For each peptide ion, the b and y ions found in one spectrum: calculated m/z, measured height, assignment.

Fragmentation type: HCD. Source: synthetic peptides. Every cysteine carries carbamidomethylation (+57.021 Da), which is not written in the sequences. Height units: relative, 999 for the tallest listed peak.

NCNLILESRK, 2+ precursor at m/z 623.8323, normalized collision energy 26
147.1128,70 = y1
275.0808,689 = b2
303.2139,40 = y2
389.1238,340 = b3
390.2459,300 = y3
486.7955,60 = y8^2+
502.2079,629 = b4
519.2885,420 = y4
550.7795,60 = b9^2+
566.8108,400 = y9^2+
632.3726,999 = y5
728.3760,70 = b6
745.4567,899 = y6
857.4186,30 = b7
858.5407,320 = y7
972.5837,669 = y8
1100.5518,60 = b9

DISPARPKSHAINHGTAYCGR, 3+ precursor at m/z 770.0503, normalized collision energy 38
175.1190,190 = y1
229.1183,260 = b2
232.1404,90 = y2
316.1503,70 = b3
392.1711,90 = y3
461.2034,250 = y8^2+
518.2249,40 = y9^2+
545.2936,80 = b10^2+
555.2344,100 = y4
574.7669,20 = y10^2+
580.8122,70 = b11^2+
610.2855,40 = y11^2+
626.2715,180 = y5
637.3542,60 = b12^2+
640.3413,130 = b6
694.3757,60 = b13^2+
722.3309,30 = y13^2+
727.3192,230 = y6
762.9052,60 = b14^2+
784.3406,999 = y7
834.9048,40 = y15^2+
865.4890,50 = b8
921.3995,380 = y8
952.5211,30 = b9
997.0003,80 = y18^2+
1035.4425,340 = y9
1040.5164,110 = y19^2+
1089.5800,60 = b10
1148.5266,100 = y10
1160.6171,80 = b11
1219.5637,50 = y11
1273.7012,40 = b12
1387.7440,50 = b13

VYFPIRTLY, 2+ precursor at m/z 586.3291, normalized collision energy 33
182.0812,70 = y1
263.1390,400 = b2
381.7291,270 = y6^2+
410.2074,20 = b3
455.2633,70 = y7^2+
552.3140,40 = y4
665.3981,90 = y5
762.4509,999 = y6
877.4930,10 = b7
909.5193,569 = y7
990.5771,20 = b8
1072.5826,80 = y8

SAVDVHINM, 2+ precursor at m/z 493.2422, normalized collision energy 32
150.0583,310 = y1
159.0764,999 = b2
258.1448,50 = b3
264.1013,50 = y2
373.1718,60 = b4
377.1853,40 = y3
514.2442,330 = y4
609.2991,110 = b6
613.3126,290 = y5
722.3832,50 = b7
728.3396,440 = y6
827.4080,340 = y7
836.4261,30 = b8
898.4451,40 = y8

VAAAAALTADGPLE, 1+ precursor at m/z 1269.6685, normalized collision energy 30
171.1128,30 = b2
242.1499,180 = b3
261.1445,40 = y2
313.1870,320 = b4
358.1973,380 = y3
384.2242,669 = b5
415.2187,300 = y4
455.2613,999 = b6
530.2457,150 = y5
568.3453,370 = b7
601.2828,150 = y6
669.3930,210 = b8
702.3304,200 = y7
740.4301,70 = b9
815.4146,70 = y8
855.4570,50 = b10
886.4517,20 = y9
912.4785,70 = b11
1009.5313,20 = b12

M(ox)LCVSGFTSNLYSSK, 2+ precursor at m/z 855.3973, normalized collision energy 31
147.1128,90 = y1
234.1448,120 = y2
261.1267,509 = b2
321.1768,180 = y3
421.1574,699 = b3
484.2402,320 = y4
520.2258,110 = b4
597.3243,140 = y5
711.3672,110 = y6
798.3992,190 = y7
899.4469,250 = y8
1046.5153,120 = y9
1103.5367,460 = y10
1190.5688,999 = y11
1289.6372,370 = y12
1449.6678,340 = y13

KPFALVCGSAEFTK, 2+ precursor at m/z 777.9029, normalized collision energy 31
147.1128,390 = y1
226.1550,470 = b2
248.1605,649 = y2
373.2234,250 = b3
395.2289,529 = y3
437.2362,10 = b8^2+
444.2605,300 = b4
450.2000,10 = y8^2+
480.7522,30 = b9^2+
499.7342,10 = y9^2+
516.2708,30 = b10^2+
524.2715,210 = y4
557.3446,390 = b5
580.7921,80 = b11^2+
595.3086,160 = y5
654.3263,20 = b12^2+
656.4130,380 = b6
682.3406,120 = y6
704.8501,60 = b13^2+
713.8554,330 = y13^2+
739.3621,420 = y7
816.4437,110 = b7
873.4651,50 = b8
899.3928,999 = y8
960.4971,130 = b9
998.4612,789 = y9
1031.5343,210 = b10
1111.5452,519 = y10
1160.5769,450 = b11
1182.5823,589 = y11
1307.6453,170 = b12
1329.6508,470 = y12
1408.6930,120 = b13
1426.7035,480 = y13